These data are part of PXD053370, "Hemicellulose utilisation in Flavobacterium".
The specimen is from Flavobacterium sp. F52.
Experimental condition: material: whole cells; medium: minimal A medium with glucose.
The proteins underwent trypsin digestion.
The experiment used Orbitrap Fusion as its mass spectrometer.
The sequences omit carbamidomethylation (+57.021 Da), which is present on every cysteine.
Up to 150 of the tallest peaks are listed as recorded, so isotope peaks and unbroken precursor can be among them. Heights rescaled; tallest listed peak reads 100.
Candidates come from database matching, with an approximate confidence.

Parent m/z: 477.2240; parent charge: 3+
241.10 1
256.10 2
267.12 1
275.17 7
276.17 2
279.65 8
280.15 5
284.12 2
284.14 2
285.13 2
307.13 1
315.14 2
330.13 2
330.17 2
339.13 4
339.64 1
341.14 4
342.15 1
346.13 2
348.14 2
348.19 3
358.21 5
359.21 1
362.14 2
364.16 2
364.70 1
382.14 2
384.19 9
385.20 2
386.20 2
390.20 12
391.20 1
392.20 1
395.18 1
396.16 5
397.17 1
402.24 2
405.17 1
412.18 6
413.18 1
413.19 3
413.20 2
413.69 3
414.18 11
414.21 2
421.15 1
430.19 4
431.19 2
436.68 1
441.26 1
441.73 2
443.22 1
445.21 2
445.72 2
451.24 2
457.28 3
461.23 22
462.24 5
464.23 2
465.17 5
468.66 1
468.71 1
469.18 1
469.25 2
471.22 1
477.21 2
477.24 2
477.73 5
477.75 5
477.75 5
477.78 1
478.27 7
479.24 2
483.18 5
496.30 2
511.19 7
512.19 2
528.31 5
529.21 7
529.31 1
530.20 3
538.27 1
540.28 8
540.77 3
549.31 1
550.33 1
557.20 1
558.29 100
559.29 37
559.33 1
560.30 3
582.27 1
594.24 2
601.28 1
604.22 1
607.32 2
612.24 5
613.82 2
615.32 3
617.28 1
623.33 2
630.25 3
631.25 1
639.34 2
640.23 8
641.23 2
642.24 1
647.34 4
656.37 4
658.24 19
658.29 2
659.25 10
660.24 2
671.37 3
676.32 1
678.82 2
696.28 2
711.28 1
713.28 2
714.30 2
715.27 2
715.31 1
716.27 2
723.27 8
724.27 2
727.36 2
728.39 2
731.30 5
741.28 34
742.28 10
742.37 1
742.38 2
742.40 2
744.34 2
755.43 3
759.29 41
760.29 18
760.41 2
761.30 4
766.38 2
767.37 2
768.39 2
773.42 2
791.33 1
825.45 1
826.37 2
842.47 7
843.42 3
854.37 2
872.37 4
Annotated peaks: 275.17 y3, 390.20 y4, 461.23 y5, 558.29 y6, 279.65 y6++, 671.37 y7, 414.18 b3, 529.21 b4, 658.24 b5, 759.29 b6, 872.37 b7, 443.22 y5-H2O, 540.28 y6-H2O, 396.16 b3-H2O, 511.19 b4-H2O, 256.10 b4-H2O++, 640.23 b5-H2O, 741.28 b6-H2O, 854.37 b7-H2O, 731.30 a6, 471.22 precursor-H2O+++, 284.12 internal PAD, 341.14 internal PADG, 382.14 internal HDE, 412.18 internal PADGA, 483.18 internal HDET, 276.17 y3 M+1, 280.15 y6++ M+1, 342.15 internal PADG M+1, 397.17 b3-H2O M+1, 413.19 internal PADGA M+1, 462.24 y5 M+1, 512.19 b4-H2O M+1, 559.29 y6 M+1, 560.30 y6 M+2, 659.25 b5 M+1, 742.28 b6-H2O M+1, 760.29 b6 M+1, 761.30 b6 M+2
Candidate peptides:
#1 EFHDETLPADGAK [0.99]
Calculated monoisotopic mass: 1428.6521 Da
Precursor error: -1.4 ppm
Cleavages seen: 8 of 12
Protein match: Phosphomethylpyrimidine synthase (thiC, A0AAC9CY83)
Residues: 548-560
Measured neutral mass: 1428.650 Da